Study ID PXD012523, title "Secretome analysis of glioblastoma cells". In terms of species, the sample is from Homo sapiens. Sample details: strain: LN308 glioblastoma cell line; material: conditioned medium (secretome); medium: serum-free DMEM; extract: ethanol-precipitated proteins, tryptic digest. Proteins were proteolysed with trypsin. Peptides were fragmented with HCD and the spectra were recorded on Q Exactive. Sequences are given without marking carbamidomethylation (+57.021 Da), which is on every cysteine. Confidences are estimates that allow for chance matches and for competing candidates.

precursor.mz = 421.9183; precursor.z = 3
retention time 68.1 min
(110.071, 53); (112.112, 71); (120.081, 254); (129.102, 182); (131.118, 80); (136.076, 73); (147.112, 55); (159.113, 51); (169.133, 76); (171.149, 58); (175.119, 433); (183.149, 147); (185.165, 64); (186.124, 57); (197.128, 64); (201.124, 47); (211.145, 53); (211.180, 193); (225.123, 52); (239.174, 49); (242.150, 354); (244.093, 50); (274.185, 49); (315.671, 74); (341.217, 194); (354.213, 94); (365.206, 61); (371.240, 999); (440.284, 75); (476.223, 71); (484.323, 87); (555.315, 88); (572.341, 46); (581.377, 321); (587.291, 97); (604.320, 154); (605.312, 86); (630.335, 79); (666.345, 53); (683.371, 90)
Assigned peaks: y1 at 175.119, y2 at 274.185, y3 at 371.240, y3^2 at 186.124, y4 at 484.323, y5 at 581.377, b2 at 242.150, b3 at 341.217, b4 at 440.284, b5 at 555.315, b6 at 683.371, y3-NH3 at 354.213, b2-NH3 at 225.123, b6-NH3 at 666.345, int. PV-CO at 169.133, int. PL-CO at 183.149, int. PV at 197.128, int. PL at 211.145, int. DQ at 244.093
First choice: LQVVDQPLPVR
P(correct): 0.99
Formula: C57H98N16O16
Precursor error: -1.3 ppm
Share of listed intensity explained: 64%
Bonds covered: 9 of 10
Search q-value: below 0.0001
Source protein: Fatty acid synthase (FASN, P49327)
Position in protein: 374-384
Taxon: Homo sapiens
Precursor neutral mass: 1262.733 Da
Order not fixed by the main ion series: L1-Q2